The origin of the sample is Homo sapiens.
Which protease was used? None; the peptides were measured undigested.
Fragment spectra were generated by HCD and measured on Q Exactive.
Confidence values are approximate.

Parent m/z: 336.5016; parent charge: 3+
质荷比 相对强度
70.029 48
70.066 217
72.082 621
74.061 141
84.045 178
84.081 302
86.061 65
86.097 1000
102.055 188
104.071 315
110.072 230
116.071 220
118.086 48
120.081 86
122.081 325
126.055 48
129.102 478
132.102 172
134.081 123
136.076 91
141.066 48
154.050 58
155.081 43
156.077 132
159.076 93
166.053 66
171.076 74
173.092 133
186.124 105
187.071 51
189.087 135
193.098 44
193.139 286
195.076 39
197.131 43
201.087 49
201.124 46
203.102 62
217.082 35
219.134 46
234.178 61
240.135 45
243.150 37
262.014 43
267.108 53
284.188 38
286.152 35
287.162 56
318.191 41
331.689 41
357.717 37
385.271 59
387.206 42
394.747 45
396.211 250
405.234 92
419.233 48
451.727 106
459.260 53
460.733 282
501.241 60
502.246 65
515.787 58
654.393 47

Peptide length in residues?
Length: 8 residues.

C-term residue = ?
Serine, symbol S.

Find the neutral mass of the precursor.
With 1.00728 as the proton mass, (m/z − 1.00728) × 3 = 1006.483 Da.

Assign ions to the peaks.
70.07 [Imm-P], 84.05 [Imm-E-H2O], 102.06 [Imm-E], 120.08 [Imm-F], 189.09 [a2], 203.10 [y2], 217.08 [b2], 331.69 [y5²⁺], 387.21 [y6-H2O²⁺], 396.21 [y6²⁺], 451.73 [b7²⁺], 460.73 [y7²⁺]

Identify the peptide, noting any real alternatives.
- SEERFRPS	99%

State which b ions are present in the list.
b2 and b7.

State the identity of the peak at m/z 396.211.
m/z 396.211 corresponds to y6²⁺, i.e. the last 6 residues (ERFRPS), charge 2+.

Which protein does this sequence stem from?
Catenin alpha-1 (CTNNA1, P35221), residues 297 to 304.

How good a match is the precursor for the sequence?
From the calculated m/z, 336.5017, an error of -0.2 ppm follows.